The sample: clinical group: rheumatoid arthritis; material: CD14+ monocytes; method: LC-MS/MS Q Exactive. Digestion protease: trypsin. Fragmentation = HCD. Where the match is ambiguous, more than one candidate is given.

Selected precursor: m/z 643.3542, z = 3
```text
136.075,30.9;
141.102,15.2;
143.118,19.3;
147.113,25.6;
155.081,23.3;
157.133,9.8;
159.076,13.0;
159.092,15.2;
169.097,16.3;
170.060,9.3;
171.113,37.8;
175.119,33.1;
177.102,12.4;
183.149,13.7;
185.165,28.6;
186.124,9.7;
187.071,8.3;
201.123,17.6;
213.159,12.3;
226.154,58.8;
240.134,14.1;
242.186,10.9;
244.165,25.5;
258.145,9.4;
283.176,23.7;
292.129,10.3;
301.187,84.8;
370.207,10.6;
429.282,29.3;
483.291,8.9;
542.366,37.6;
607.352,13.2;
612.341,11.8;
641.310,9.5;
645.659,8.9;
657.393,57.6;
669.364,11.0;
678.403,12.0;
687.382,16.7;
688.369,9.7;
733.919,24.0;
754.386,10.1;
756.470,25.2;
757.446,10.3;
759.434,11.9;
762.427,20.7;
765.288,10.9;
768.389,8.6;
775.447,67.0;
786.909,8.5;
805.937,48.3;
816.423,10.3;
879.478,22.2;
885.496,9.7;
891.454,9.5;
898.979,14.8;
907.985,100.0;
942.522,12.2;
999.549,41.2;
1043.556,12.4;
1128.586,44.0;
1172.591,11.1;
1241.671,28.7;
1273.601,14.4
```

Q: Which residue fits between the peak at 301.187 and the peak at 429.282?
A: They sit 128.095 apart, and that matches lysine (K) (residue mass 128.095).

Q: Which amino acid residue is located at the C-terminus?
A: K, lysine.

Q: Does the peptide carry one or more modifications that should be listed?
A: No.

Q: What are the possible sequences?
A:
1. IGFSGPKLEGGEVDLKGPK	very high

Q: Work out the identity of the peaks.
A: 147.113: y1 | 244.165: y2 | 301.187: y3 | 429.282: y4 | 542.366: y5 | 657.393: y6 | 756.470: y7 | 885.496: y8 | 942.522: y9 | 999.549: y10 | 1128.586: y11 | 1241.671: y12 | 733.919: y14^2+ | 762.427: y15^2+ | 805.937: y16^2+ | 879.478: y17^2+ | 907.985: y18^2+ | 171.113: b2 | 687.382: b7 | 1043.556: b11 | 1172.591: b12 | 226.154: y2-H2O | 283.176: y3-H2O | 612.341: y12-H2O^2+ | 898.979: y18-H2O^2+ | 669.364: b7-H2O | 143.118: a2 | 155.081: internal GP | 159.076: internal EG-CO | 186.124: internal KG | 187.071: internal EG | 242.186: internal KL | 292.129: internal GFS | 370.207: internal SGPK

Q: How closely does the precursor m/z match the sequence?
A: Taking 643.3544 as the calculated m/z, the error equals -0.4 ppm.

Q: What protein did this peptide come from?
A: Neuroblast differentiation-associated protein AHNAK (AHNAK, Q09666), residues 4930 to 4948.

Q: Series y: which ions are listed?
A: y1, y2, y3, y4, y5, y6, y7, y8, y9, y10, y11, y12, y14, y15, y16, y17 and y18.

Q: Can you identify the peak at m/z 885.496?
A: You are looking at y8 at m/z 885.496, which corresponds to the last 8 residues (EVDLKGPK), charge 1+.